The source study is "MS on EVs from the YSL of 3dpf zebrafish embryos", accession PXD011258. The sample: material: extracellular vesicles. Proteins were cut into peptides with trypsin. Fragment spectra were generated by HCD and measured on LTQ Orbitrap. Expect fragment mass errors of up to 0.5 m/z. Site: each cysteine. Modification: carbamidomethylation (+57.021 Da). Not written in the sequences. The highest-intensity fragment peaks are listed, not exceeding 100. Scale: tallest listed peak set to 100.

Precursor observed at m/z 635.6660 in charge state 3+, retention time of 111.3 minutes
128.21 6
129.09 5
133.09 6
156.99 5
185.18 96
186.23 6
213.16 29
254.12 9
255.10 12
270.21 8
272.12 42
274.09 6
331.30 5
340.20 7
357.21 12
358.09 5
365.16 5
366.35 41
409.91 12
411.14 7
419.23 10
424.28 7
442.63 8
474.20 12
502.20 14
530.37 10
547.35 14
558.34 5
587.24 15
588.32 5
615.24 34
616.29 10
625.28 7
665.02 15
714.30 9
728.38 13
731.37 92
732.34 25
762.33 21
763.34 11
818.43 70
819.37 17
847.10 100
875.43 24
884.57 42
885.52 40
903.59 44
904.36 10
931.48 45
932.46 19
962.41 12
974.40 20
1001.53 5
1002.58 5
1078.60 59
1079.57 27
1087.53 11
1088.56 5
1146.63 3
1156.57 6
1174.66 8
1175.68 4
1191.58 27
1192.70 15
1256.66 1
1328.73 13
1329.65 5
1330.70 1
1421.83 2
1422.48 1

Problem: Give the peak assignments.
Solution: 272.12 [y2] | 419.23 [y3] | 547.35 [y4] | 274.09 [y4++] | 731.37 [y6] | 366.35 [y6++] | 818.43 [y7] | 409.91 [y7++] | 931.48 [y8] | 1078.60 [y9] | 1191.58 [y10] | 1328.73 [y11] | 665.02 [y11++] | 847.10 [y14++] | 903.59 [y15++] | 213.16 [b2] | 270.21 [b3] | 714.30 [b6] | 974.40 [b8] | 1087.53 [b9] | 254.12 [y2-H2O] | 255.10 [y2-NH3] | 1156.57 [b10-H2O] | 185.18 [a2] | 732.34 [y6 13C] | 819.37 [y7 13C] | 932.46 [y8 13C] | 1079.57 [y9 13C] | 1088.56 [b9 13C] | 1192.70 [y10 13C] | 1329.65 [y11 13C]

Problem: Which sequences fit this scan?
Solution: VLGFCHLFLSPSQFPR
Certainty: 99%